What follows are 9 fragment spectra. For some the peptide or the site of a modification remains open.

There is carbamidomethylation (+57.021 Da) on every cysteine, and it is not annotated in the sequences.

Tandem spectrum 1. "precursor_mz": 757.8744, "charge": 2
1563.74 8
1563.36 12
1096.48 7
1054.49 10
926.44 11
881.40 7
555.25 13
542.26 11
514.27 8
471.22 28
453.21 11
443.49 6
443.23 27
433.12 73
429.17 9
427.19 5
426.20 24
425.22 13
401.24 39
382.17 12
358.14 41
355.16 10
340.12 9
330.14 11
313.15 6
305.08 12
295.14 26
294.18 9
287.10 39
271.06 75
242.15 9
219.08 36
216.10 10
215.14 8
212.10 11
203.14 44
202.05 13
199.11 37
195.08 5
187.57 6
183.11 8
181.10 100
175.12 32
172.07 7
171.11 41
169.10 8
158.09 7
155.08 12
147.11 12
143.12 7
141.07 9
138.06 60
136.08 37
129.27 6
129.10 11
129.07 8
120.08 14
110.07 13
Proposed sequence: GGGDAIAGGATATNPTIA
Chance of being right: 0.90
Competing matches: none in contention
Precursor error: -2.0 ppm
Share of listed intensity explained: 28%
Protein match: Kinesin-like protein (SMACR_04781, A0A8S9A8R2)
Ions assigned:
1563.74 8 (unassigned)
1563.36 12 (unassigned)
1096.48 7 (unassigned)
1054.49 10 (unassigned)
926.44 11 (unassigned)
881.40 7 (b12-18)
555.25 13 (unassigned)
542.26 11 (b7)
514.27 8 (a7)
471.22 28 (b6)
453.21 11 (b6-18)
443.49 6 (unassigned)
443.23 27 (a6)
433.12 73 (unassigned)
429.17 9 (unassigned)
427.19 5 (unassigned)
426.20 24 (unassigned)
425.22 13 (unassigned)
401.24 39 (y4)
382.17 12 (unassigned)
358.14 41 (b5)
355.16 10 (unassigned)
340.12 9 (b5-18)
330.14 11 (a5)
313.15 6 (int TNP)
305.08 12 (unassigned)
295.14 26 (int TNP-18)
294.18 9 (unassigned)
287.10 39 (b4)
271.06 75 (unassigned)
242.15 9 (int IAG)
219.08 36 (unassigned)
216.10 10 (unassigned)
215.14 8 (unassigned)
212.10 11 (unassigned)
203.14 44 (y2)
202.05 13 (unassigned)
199.11 37 (unassigned)
195.08 5 (unassigned)
187.57 6 (unassigned)
183.11 8 (unassigned)
181.10 100 (unassigned)
175.12 32 (unassigned)
172.07 7 (b3)
171.11 41 (unassigned)
169.10 8 (unassigned)
158.09 7 (unassigned)
155.08 12 (unassigned)
147.11 12 (unassigned)
143.12 7 (unassigned)
141.07 9 (unassigned)
138.06 60 (unassigned)
136.08 37 (unassigned)
129.27 6 (unassigned)
129.10 11 (unassigned)
129.07 8 (unassigned)
120.08 14 (unassigned)
110.07 13 (unassigned)

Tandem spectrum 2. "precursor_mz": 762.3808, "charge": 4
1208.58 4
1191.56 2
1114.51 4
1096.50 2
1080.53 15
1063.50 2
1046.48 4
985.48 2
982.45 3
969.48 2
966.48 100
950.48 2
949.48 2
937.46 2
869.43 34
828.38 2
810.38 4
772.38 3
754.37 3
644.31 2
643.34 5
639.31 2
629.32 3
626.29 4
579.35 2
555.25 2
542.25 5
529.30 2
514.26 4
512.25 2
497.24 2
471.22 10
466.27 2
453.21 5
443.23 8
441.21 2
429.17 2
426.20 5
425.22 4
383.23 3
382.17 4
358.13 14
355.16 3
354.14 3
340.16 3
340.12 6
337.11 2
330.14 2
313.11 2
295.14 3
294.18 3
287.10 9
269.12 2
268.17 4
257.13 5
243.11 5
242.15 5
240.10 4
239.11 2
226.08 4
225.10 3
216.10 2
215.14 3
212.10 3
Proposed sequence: GGGDAIAGGATATNPTIATLQQNPPENK(bio)R
Chance of being right: 0.40
Competing matches: none in contention
Ions assigned:
1208.58 4 (y8)
1191.56 2 (y8-17)
1114.51 4 (b14)
1096.50 2 (b14-18)
1080.53 15 (y7)
1063.50 2 (y7-17)
1046.48 4 (unassigned)
985.48 2 (unassigned)
982.45 3 (b13-18)
969.48 2 (unassigned)
966.48 100 (y6)
950.48 2 (unassigned)
949.48 2 (unassigned)
937.46 2 (unassigned)
869.43 34 (y5)
828.38 2 (b11)
810.38 4 (b11-18)
772.38 3 (y4)
754.37 3 (y4-18)
644.31 2 (unassigned)
643.34 5 (y3)
639.31 2 (unassigned)
629.32 3 (unassigned)
626.29 4 (unassigned)
579.35 2 (unassigned)
555.25 2 (unassigned)
542.25 5 (b7)
529.30 2 (y2)
514.26 4 (a7)
512.25 2 (unassigned)
497.24 2 (unassigned)
471.22 10 (b6)
466.27 2 (unassigned)
453.21 5 (b6-18)
443.23 8 (a6)
441.21 2 (unassigned)
429.17 2 (unassigned)
426.20 5 (unassigned)
425.22 4 (unassigned)
383.23 3 (int PTIA)
382.17 4 (unassigned)
358.13 14 (b5)
355.16 3 (unassigned)
354.14 3 (unassigned)
340.16 3 (int QNP)
340.12 6 (b5-18)
337.11 2 (unassigned)
330.14 2 (a5)
313.11 2 (unassigned)
295.14 3 (unassigned)
294.18 3 (unassigned)
287.10 9 (b4)
269.12 2 (unassigned)
268.17 4 (unassigned)
257.13 5 (int QQ)
243.11 5 (int QN)
242.15 5 (int LQ)
240.10 4 (unassigned)
239.11 2 (unassigned)
226.08 4 (unassigned)
225.10 3 (unassigned)
216.10 2 (int TN)
215.14 3 (int TI)
212.10 3 (int NP)

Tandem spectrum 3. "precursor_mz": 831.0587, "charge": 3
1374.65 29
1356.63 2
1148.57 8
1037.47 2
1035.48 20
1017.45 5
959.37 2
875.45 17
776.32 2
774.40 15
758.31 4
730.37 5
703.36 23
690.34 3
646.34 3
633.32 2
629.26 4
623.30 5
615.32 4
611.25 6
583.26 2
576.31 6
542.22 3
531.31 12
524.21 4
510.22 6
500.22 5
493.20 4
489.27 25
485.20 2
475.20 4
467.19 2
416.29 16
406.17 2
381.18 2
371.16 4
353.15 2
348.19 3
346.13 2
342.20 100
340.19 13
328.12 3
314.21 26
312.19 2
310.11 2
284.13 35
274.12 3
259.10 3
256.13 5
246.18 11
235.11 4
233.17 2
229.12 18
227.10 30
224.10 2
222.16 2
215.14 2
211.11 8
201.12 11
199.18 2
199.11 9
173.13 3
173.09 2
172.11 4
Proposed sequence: (fo)-TVIFSGGGSPGEPEICTAGDDGLVK
Chance of being right: 0.90
Competing matches: none in contention
Precursor error: -1.7 ppm
Share of listed intensity explained: 84%
Protein match: PRO11 (pro11, A0A8S8ZGG8)
Ions assigned:
1374.65 29 (y13)
1356.63 2 (unassigned)
1148.57 8 (y11)
1037.47 2 (unassigned)
1035.48 20 (y10)
1017.45 5 (unassigned)
959.37 2 (unassigned)
875.45 17 (y9)
776.32 2 (unassigned)
774.40 15 (y8)
758.31 4 (unassigned)
730.37 5 (unassigned)
703.36 23 (y7)
690.34 3 (b7)
646.34 3 (y6)
633.32 2 (b6)
629.26 4 (unassigned)
623.30 5 (int PGEPEI)
615.32 4 (b6-18)
611.25 6 (unassigned)
583.26 2 (unassigned)
576.31 6 (b5)
542.22 3 (unassigned)
531.31 12 (y5)
524.21 4 (unassigned)
510.22 6 (int PGEPE)
500.22 5 (int PEIC)
493.20 4 (unassigned)
489.27 25 (b4)
485.20 2 (unassigned)
475.20 4 (unassigned)
467.19 2 (unassigned)
416.29 16 (y4)
406.17 2 (unassigned)
381.18 2 (int PGEP)
371.16 4 (int SPGE)
353.15 2 (unassigned)
348.19 3 (int IFS)
346.13 2 (unassigned)
342.20 100 (b3)
340.19 13 (int PEI)
328.12 3 (unassigned)
314.21 26 (a3)
312.19 2 (unassigned)
310.11 2 (unassigned)
284.13 35 (int PGE)
274.12 3 (int IC)
259.10 3 (int SGGG)
256.13 5 (unassigned)
246.18 11 (y2)
235.11 4 (int FS)
233.17 2 (unassigned)
229.12 18 (b2)
227.10 30 (int EP)
224.10 2 (unassigned)
222.16 2 (unassigned)
215.14 2 (unassigned)
211.11 8 (b2-18)
201.12 11 (a2)
199.18 2 (unassigned)
199.11 9 (int EP-28)
173.13 3 (unassigned)
173.09 2 (int TA)
172.11 4 (unassigned)

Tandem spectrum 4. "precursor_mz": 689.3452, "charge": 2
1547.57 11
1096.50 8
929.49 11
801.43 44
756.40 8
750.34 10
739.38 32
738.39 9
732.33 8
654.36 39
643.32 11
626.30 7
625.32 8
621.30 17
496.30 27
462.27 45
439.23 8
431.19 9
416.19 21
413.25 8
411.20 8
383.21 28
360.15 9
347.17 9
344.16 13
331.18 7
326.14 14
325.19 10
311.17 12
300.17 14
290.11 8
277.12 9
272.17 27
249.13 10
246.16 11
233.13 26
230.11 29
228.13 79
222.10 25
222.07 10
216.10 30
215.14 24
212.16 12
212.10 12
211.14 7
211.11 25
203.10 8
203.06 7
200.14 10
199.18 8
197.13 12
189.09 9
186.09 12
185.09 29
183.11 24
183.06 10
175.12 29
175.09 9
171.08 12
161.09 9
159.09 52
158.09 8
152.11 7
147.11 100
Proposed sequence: EFTAQFSALHAR
Chance of being right: 0.90
Competing matches: none in contention
Precursor error: -5.7 ppm
Share of listed intensity explained: 20%
Protein match: Biotin carboxylase (SMACR_09567, A0A8S8ZG96)
Ions assigned:
1547.57 11 (unassigned)
1096.50 8 (unassigned)
929.49 11 (y8)
801.43 44 (y7)
756.40 8 (unassigned)
750.34 10 (unassigned)
739.38 32 (unassigned)
738.39 9 (unassigned)
732.33 8 (unassigned)
654.36 39 (y6)
643.32 11 (unassigned)
626.30 7 (unassigned)
625.32 8 (unassigned)
621.30 17 (unassigned)
496.30 27 (y4)
462.27 45 (unassigned)
439.23 8 (unassigned)
431.19 9 (b4-18)
416.19 21 (unassigned)
413.25 8 (unassigned)
411.20 8 (unassigned)
383.21 28 (y3)
360.15 9 (b3-18)
347.17 9 (unassigned)
344.16 13 (unassigned)
331.18 7 (unassigned)
326.14 14 (unassigned)
325.19 10 (unassigned)
311.17 12 (unassigned)
300.17 14 (unassigned)
290.11 8 (unassigned)
277.12 9 (b2)
272.17 27 (unassigned)
249.13 10 (a2)
246.16 11 (y2)
233.13 26 (unassigned)
230.11 29 (unassigned)
228.13 79 (unassigned)
222.10 25 (unassigned)
222.07 10 (unassigned)
216.10 30 (unassigned)
215.14 24 (unassigned)
212.16 12 (unassigned)
212.10 12 (unassigned)
211.14 7 (unassigned)
211.11 25 (unassigned)
203.10 8 (unassigned)
203.06 7 (unassigned)
200.14 10 (unassigned)
199.18 8 (unassigned)
197.13 12 (unassigned)
189.09 9 (unassigned)
186.09 12 (unassigned)
185.09 29 (unassigned)
183.11 24 (unassigned)
183.06 10 (unassigned)
175.12 29 (y1)
175.09 9 (unassigned)
171.08 12 (unassigned)
161.09 9 (unassigned)
159.09 52 (unassigned)
158.09 8 (y1-17)
152.11 7 (unassigned)
147.11 100 (unassigned)

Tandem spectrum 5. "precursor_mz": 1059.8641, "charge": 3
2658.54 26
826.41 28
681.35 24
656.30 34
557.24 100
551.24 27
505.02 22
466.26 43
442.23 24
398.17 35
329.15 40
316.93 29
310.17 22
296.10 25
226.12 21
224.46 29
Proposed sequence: VNDLIGSSPQVAGFFLAGSDFLDGLVSCYK as its M+1 isotope
Chance of being right: 0.60
Competing matches: none in contention
Ions assigned:
2658.54 26 (unassigned)
826.41 28 (y7)
681.35 24 (b7-18)
656.30 34 (y5)
557.24 100 (y4)
551.24 27 (unassigned)
505.02 22 (unassigned)
466.26 43 (unassigned)
442.23 24 (b4)
398.17 35 (unassigned)
329.15 40 (b3)
316.93 29 (unassigned)
310.17 22 (y2)
296.10 25 (unassigned)
226.12 21 (unassigned)
224.46 29 (unassigned)

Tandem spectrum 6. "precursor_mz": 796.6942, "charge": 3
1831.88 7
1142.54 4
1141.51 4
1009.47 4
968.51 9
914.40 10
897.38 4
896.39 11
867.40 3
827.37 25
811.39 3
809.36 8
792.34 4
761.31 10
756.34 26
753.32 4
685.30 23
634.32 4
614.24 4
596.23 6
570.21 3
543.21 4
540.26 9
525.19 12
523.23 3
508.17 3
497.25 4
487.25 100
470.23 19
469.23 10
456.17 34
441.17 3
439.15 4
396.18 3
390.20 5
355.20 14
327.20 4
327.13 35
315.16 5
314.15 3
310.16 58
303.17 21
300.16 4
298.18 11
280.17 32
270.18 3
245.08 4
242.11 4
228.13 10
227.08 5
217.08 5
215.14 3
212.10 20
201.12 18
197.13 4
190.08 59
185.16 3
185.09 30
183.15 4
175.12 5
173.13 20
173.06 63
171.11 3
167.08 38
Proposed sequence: SENK(bio)AASINPNDESAFPSLGN
Chance of being right: 0.90
Competing matches: none in contention
Precursor error: -3.8 ppm
Share of listed intensity explained: 78%
Protein match: Hyaluronan/mRNA-binding protein domain-containing protein (SMACR_05296, A0A8S8ZNC7)
Ions assigned:
1831.88 7 (unassigned)
1142.54 4 (unassigned)
1141.51 4 (b9)
1009.47 4 (b8-18)
968.51 9 (unassigned)
914.40 10 (b7)
897.38 4 (b7-17)
896.39 11 (b7-18)
867.40 3 (unassigned)
827.37 25 (b6)
811.39 3 (unassigned)
809.36 8 (b6-18)
792.34 4 (unassigned)
761.31 10 (unassigned)
756.34 26 (b5)
753.32 4 (unassigned)
685.30 23 (b4)
634.32 4 (y6)
614.24 4 (int PNDESA)
596.23 6 (unassigned)
570.21 3 (unassigned)
543.21 4 (int PNDES)
540.26 9 (int NK(bio)A)
525.19 12 (unassigned)
523.23 3 (unassigned)
508.17 3 (unassigned)
497.25 4 (int K(bio)AA)
487.25 100 (y5)
470.23 19 (y5-17)
469.23 10 (unassigned)
456.17 34 (int PNDE)
441.17 3 (int NPND)
439.15 4 (unassigned)
396.18 3 (unassigned)
390.20 5 (y4)
355.20 14 (int PSLG)
327.20 4 (unassigned)
327.13 35 (int PND)
315.16 5 (int SIN)
314.15 3 (unassigned)
310.16 58 (unassigned)
303.17 21 (y3)
300.16 4 (unassigned)
298.18 11 (int PSL)
280.17 32 (int PSL-18)
270.18 3 (unassigned)
245.08 4 (int DE)
242.11 4 (unassigned)
228.13 10 (int IN)
227.08 5 (unassigned)
217.08 5 (b2)
215.14 3 (unassigned)
212.10 20 (int NP)
201.12 18 (int SI)
197.13 4 (unassigned)
190.08 59 (y2)
185.16 3 (unassigned)
185.09 30 (int PS)
183.15 4 (unassigned)
175.12 5 (unassigned)
173.13 20 (int SI-28)
173.06 63 (y2-17)
171.11 3 (int LG)
167.08 38 (int PS-18)

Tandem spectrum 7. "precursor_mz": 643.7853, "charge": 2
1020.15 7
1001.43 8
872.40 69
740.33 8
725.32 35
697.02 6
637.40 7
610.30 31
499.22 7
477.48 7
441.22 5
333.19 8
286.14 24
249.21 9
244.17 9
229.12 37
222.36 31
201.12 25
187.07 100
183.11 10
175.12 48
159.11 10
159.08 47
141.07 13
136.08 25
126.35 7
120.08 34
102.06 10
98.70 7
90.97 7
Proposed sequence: GEVEFN(deam)NYSAR
Chance of being right: 0.98
Competing matches: none in contention
Precursor error: -1.1 ppm
Share of listed intensity explained: 77%
Protein match: Metal resistance protein YCF1 (SMACR_01966, A0A8S8ZFP1)
Ions assigned:
1020.15 7 (unassigned)
1001.43 8 (y8)
872.40 69 (y7)
740.33 8 (unassigned)
725.32 35 (y6)
697.02 6 (unassigned)
637.40 7 (unassigned)
610.30 31 (y5)
499.22 7 (unassigned)
477.48 7 (unassigned)
441.22 5 (unassigned)
333.19 8 (y3)
286.14 24 (b3)
249.21 9 (unassigned)
244.17 9 (unassigned)
229.12 37 (int EV)
222.36 31 (unassigned)
201.12 25 (int EV-28)
187.07 100 (b2)
183.11 10 (unassigned)
175.12 48 (y1)
159.11 10 (unassigned)
159.08 47 (a2)
141.07 13 (unassigned)
136.08 25 (immonium Y)
126.35 7 (unassigned)
120.08 34 (immonium F)
102.06 10 (immonium E)
98.70 7 (unassigned)
90.97 7 (unassigned)

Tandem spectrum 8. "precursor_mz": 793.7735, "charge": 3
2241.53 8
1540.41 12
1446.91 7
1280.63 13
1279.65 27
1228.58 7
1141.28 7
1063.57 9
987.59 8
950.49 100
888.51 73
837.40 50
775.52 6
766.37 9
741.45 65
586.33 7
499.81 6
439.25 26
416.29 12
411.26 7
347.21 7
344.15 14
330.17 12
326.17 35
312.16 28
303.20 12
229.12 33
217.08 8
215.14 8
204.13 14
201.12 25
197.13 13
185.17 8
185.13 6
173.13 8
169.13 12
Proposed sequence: TLT(fo)AVHDAILTDLVFPVEIVGK
Chance of being right: 0.70
Competing matches: (fo)-TLTAVHDAILTDLVFPVEIVGK (0.15)
The doubt is over which residue is modified.
Protein match: 40S ribosomal protein S7 (SMACR_06672, A0A8S8ZP33)
Ions assigned for the first candidate:
2241.53 8 (unassigned)
1540.41 12 (unassigned)
1446.91 7 (unassigned)
1280.63 13 (unassigned)
1279.65 27 (b12)
1228.58 7 (unassigned)
1141.28 7 (unassigned)
1063.57 9 (b10)
987.59 8 (y9)
950.49 100 (b9)
888.51 73 (y8)
837.40 50 (b8)
775.52 6 (unassigned)
766.37 9 (b7)
741.45 65 (y7)
586.33 7 (unassigned)
499.81 6 (unassigned)
439.25 26 (int PVEI)
416.29 12 (y4)
411.26 7 (unassigned)
347.21 7 (unassigned)
344.15 14 (unassigned)
330.17 12 (int LTD)
326.17 35 (b6^2)
312.16 28 (int LTD-18)
303.20 12 (y3)
229.12 33 (int DL)
217.08 8 (int TD)
215.14 8 (b2)
204.13 14 (y2)
201.12 25 (int DL-28)
197.13 13 (b2-18)
185.17 8 (unassigned)
185.13 6 (int AI)
173.13 8 (unassigned)
169.13 12 (unassigned)

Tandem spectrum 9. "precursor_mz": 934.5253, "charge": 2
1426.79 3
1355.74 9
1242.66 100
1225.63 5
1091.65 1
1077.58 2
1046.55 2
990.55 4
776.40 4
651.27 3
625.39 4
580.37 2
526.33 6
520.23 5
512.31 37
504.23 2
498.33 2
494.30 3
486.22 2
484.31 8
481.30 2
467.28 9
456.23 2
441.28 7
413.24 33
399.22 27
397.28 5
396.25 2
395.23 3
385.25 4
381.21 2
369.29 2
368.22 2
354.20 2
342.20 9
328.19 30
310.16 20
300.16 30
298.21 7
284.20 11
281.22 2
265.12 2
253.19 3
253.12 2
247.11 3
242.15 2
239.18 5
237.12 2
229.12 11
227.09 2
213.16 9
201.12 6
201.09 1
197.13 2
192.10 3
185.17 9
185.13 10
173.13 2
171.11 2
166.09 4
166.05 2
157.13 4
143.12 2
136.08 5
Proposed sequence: ALLSDPKRPLNEKETR as its M+1 isotope
Chance of being right: 0.25
Competing matches: none in contention
Ions assigned:
1426.79 3 (unassigned)
1355.74 9 (unassigned)
1242.66 100 (unassigned)
1225.63 5 (unassigned)
1091.65 1 (b10)
1077.58 2 (unassigned)
1046.55 2 (unassigned)
990.55 4 (unassigned)
776.40 4 (y6)
651.27 3 (unassigned)
625.39 4 (unassigned)
580.37 2 (unassigned)
526.33 6 (unassigned)
520.23 5 (unassigned)
512.31 37 (unassigned)
504.23 2 (unassigned)
498.33 2 (unassigned)
494.30 3 (unassigned)
486.22 2 (unassigned)
484.31 8 (unassigned)
481.30 2 (unassigned)
467.28 9 (unassigned)
456.23 2 (unassigned)
441.28 7 (unassigned)
413.24 33 (unassigned)
399.22 27 (unassigned)
397.28 5 (unassigned)
396.25 2 (unassigned)
395.23 3 (unassigned)
385.25 4 (b4)
381.21 2 (unassigned)
369.29 2 (unassigned)
368.22 2 (unassigned)
354.20 2 (unassigned)
342.20 9 (unassigned)
328.19 30 (unassigned)
310.16 20 (unassigned)
300.16 30 (unassigned)
298.21 7 (b3)
284.20 11 (unassigned)
281.22 2 (unassigned)
265.12 2 (unassigned)
253.19 3 (unassigned)
253.12 2 (unassigned)
247.11 3 (unassigned)
242.15 2 (unassigned)
239.18 5 (unassigned)
237.12 2 (unassigned)
229.12 11 (unassigned)
227.09 2 (unassigned)
213.16 9 (unassigned)
201.12 6 (unassigned)
201.09 1 (unassigned)
197.13 2 (unassigned)
192.10 3 (unassigned)
185.17 9 (unassigned)
185.13 10 (b2)
173.13 2 (unassigned)
171.11 2 (unassigned)
166.09 4 (unassigned)
166.05 2 (unassigned)
157.13 4 (a2)
143.12 2 (unassigned)
136.08 5 (unassigned)

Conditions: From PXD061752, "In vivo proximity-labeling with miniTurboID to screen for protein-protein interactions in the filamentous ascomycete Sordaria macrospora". Organism of origin: Sordaria macrospora. Protease used: trypsin. Instrument | Q Exactive HF. Fragments with a clear isotope pattern were recalculated as singly charged ions.